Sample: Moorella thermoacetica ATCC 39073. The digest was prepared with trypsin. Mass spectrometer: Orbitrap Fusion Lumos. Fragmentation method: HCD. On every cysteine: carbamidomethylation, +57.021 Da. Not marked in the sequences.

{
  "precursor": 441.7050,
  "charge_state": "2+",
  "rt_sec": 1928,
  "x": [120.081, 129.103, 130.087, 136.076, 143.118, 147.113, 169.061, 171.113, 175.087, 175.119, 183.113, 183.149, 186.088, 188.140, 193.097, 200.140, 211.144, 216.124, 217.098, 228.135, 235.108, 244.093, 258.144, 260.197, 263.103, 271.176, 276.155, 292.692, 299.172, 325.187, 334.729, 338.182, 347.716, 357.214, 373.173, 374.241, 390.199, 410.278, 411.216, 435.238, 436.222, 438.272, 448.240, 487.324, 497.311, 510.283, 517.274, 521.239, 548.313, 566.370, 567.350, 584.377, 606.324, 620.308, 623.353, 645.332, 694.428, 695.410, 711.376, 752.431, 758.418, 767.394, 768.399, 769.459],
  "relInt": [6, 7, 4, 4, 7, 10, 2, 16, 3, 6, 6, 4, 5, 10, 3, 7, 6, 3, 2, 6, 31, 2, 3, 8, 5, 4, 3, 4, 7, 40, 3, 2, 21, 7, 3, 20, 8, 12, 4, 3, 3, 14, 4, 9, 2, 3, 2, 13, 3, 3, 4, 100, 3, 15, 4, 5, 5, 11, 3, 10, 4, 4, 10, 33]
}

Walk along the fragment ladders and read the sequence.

Precursor m/z 441.7050 at 2+ works out to 881.395 Da neutral mass.

y series read C-terminus first; origin at water plus a proton (19.018):
y1 147.113: +128.095 = K
y2 276.155: +129.042 = E
y3 390.199: +114.044 = N
y4 521.239: +131.040 = M
y5 620.308: +99.069 = V
Whole peptide (MH+) minus the last y ion: 262.09 = perhaps D + F, or M + M (order unknown)

Result: <gap 262.09>VMNEK, incomplete where a mass is shown.

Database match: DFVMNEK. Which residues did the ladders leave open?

262.09 Da is DF, whose residues add up to 262.095.
The peptide's calculated mass is 881.395 Da.

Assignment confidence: very strong, 98%
What each peak is: 120.081: F immonium; 129.103: y1-H2O; 130.087: y1-NH3; 147.113: y1; 235.108: a2; 258.144: y2-H2O; 263.103: b2; 276.155: y2; 373.173: y3-NH3; 390.199: y3; 521.239: y4; 620.308: y5
Likely also present: LGQPLNIK [z=2] - 171.113: b2; 260.197: y2; 299.172: b3; 374.241: y3; 487.324: y4; 584.377: y5; 623.353: b6; 769.459: y7